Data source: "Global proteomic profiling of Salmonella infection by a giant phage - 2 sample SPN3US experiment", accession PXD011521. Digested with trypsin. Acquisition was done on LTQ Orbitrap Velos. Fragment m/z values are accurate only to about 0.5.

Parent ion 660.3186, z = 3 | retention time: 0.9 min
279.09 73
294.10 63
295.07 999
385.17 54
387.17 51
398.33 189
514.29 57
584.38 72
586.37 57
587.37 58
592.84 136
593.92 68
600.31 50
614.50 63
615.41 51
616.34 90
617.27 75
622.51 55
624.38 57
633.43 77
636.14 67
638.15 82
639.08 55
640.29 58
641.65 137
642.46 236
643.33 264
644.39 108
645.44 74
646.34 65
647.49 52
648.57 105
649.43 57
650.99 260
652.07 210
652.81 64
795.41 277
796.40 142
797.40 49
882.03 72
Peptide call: DTFSANYQQEPGVQGPLK
Confidence: possible
Marked peaks: 398.33: y8++ | 592.84: b10++ | 624.38: y6-NH3 | 636.14: b6 | 641.65: b11++ or y6 | 795.41: y8 | 796.40: y8 13C | 882.03: y16++